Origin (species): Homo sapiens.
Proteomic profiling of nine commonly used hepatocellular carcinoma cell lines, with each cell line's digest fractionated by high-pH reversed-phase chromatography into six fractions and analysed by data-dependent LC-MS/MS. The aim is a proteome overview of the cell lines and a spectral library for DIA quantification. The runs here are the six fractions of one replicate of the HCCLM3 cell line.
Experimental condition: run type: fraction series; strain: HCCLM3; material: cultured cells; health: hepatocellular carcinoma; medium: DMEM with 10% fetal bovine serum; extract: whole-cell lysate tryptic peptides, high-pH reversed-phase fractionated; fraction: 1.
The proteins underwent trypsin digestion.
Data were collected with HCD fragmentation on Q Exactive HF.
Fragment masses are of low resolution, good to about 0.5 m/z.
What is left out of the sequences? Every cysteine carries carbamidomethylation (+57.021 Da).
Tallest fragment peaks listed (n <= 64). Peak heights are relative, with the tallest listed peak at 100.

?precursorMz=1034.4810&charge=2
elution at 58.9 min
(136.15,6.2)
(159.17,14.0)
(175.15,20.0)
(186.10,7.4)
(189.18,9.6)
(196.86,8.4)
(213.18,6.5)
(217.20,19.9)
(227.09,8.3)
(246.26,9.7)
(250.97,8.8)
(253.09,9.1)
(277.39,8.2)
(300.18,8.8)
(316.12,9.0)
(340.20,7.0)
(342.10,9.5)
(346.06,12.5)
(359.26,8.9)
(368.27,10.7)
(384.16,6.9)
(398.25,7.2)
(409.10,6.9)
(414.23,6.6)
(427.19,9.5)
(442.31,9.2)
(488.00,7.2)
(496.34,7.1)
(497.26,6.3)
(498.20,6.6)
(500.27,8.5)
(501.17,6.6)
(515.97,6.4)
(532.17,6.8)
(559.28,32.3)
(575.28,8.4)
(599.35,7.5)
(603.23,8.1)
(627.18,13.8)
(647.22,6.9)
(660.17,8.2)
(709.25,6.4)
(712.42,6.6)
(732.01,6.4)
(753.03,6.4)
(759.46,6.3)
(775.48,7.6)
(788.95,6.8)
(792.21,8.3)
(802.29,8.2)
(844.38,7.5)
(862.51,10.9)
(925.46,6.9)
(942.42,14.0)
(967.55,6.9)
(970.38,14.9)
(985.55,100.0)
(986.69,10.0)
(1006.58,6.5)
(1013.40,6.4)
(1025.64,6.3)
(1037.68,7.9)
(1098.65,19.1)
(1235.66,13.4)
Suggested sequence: SEEWADN(+0.98)HLPLTDAELAR
Estimated confidence: 0.95
Modifications: deamidation on N7
Molecular formula: C89H134N24O33
Error: -3.4 ppm
Protein match: Perilipin-3 (PLIN3, O60664)
Position in protein: 196-213
Organism: Homo sapiens
Order taken from the database: S1-E2, D6-N7, P10-L11, T12-D13, A14-E15
Interpreted peaks: 175.15 y1, 246.26 y2, 359.26 y3, 559.28 y5, 775.48 y7, 985.55 y9, 1098.65 y10, 1235.66 y11, 217.20 b2, 346.06 b3, 532.17 b4, 603.23 b5, 970.38 b8, 967.55 y9-H2O, 189.18 a2, 575.28 a5, 942.42 a8, 1025.64 prec-H2O(2+), 159.17 imm W, 986.69 y9 M+1